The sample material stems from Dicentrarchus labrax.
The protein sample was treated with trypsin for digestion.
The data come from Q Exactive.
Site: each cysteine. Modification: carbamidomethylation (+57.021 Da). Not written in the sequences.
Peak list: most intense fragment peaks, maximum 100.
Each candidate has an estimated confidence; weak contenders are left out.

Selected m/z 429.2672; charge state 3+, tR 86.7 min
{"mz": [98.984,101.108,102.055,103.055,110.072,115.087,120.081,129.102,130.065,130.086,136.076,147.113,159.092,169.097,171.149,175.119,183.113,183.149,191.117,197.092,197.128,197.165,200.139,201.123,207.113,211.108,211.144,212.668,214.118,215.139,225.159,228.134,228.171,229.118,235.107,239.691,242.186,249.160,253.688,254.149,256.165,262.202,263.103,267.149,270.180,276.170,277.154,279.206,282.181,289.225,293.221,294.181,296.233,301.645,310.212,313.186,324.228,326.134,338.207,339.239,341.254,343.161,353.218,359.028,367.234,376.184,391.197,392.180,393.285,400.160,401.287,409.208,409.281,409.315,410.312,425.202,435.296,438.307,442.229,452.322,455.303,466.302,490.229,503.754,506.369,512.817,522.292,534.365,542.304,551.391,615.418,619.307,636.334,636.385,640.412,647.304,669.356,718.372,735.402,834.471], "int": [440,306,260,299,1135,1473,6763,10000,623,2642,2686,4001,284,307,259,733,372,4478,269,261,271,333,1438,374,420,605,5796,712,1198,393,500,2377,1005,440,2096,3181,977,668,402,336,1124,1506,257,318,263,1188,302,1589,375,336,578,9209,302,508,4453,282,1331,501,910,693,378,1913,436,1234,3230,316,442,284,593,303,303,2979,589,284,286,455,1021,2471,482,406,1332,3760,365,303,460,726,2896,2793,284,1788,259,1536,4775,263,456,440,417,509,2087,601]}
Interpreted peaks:
129.102 → y1-H2O+
294.181 → y2+
120.081 → imm F
636.334 → y5+
310.212 → internal PLV
147.113 → y1+
409.208 → y3+
522.292 → y4+
534.365 → b5-NH3+
130.086 → y1-NH3+
438.307 → internal KPLV
735.402 → y6+
343.161 → internal NLD
551.391 → b5+
619.307 → y5-NH3+
276.170 → y2-H2O+
435.296 → b4-NH3+
242.186 → b2+
339.239 → b3+
834.471 → y7+
409.281 → internal PLVV
718.372 → y6-NH3+
225.159 → b2-NH3+
442.229 → internal VNLD
391.197 → y3-H2O+
452.322 → b4+
490.229 → internal NLDF
376.184 → internal LDF
101.108 → imm K
277.154 → y2-NH3+
392.180 → y3-NH3+
313.186 → internal VVN
Suggested sequence: LKPLVVNLDFK
Confidence: 0.99
Alternatives: nothing close
Error: -0.6 ppm
Intensity explained: 53%
Backbone bonds with an ion: 9 of 10
Taxon: Dicentrarchus labrax
Measured neutral mass: 1284.780 Da
Stretches of unproven order: L1-K2